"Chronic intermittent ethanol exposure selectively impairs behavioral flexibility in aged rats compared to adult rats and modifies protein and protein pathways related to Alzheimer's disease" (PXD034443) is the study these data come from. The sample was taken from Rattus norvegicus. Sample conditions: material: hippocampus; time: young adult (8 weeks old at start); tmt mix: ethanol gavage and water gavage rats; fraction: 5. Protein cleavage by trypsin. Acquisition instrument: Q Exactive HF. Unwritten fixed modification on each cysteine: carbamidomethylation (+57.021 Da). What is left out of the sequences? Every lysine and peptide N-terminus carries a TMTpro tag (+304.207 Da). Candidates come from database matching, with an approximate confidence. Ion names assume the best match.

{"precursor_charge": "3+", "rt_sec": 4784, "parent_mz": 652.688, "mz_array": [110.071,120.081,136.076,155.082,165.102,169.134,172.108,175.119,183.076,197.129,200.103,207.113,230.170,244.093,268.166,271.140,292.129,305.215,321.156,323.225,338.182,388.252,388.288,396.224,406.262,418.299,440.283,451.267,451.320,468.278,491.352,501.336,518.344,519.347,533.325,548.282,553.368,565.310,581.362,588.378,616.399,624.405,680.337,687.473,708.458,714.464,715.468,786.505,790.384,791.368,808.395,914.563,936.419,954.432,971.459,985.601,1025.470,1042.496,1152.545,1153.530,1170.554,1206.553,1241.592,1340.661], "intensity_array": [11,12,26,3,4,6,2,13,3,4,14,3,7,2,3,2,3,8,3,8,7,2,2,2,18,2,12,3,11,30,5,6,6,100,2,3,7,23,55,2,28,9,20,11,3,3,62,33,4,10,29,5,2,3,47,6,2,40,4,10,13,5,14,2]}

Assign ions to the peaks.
[(175.12, "y1+ +R"), (338.18, "y2+ +Y"), (451.27, "y3+ +L"), (565.31, "y4+ +N"), (680.34, "y5+ +D"), (808.40, "y6+ +Q"), (971.46, "y7+ +Y"), (1042.50, "y8+ +A"), (1170.55, "y9+ +Q"), (1241.59, "y10+ +A"), (1340.66, "y11+ +V"), (406.26, "b1+ +T"), (519.35, "b2+ +L"), (616.40, "b3+ +P"), (715.47, "b4+ +V"), (786.51, "b5+ +A"), (914.56, "b6+ +Q"), (985.60, "b7+ +A"), (321.16, "y2-NH3+"), (548.28, "y4-NH3+"), (790.38, "y6-H2O+"), (791.37, "y6-NH3+"), (954.43, "y7-NH3+"), (1025.47, "y8-NH3+"), (1152.55, "y9-H2O+"), (1153.53, "y9-NH3+"), (501.34, "b2-H2O+"), (491.35, "a2+"), (687.47, "a4+"), (169.13, "internal PV-CO"), (172.11, "internal AQ-CO"), (197.13, "internal PV"), (200.10, "internal AQ"), (244.09, "internal QD"), (268.17, "internal PVA"), (271.14, "internal AQA"), (292.13, "internal YQ"), (396.22, "internal PVAQ"), (136.08, "Y immonium"), (305.22, "whole tag")]

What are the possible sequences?
TLPVAQAYQDNLYR (99%)

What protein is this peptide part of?
Protein TANC2 (Tanc2, F1LTE0), residues 1954 to 1967.

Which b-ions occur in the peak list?
b1, b2, b3, b4, b5, b6 and b7.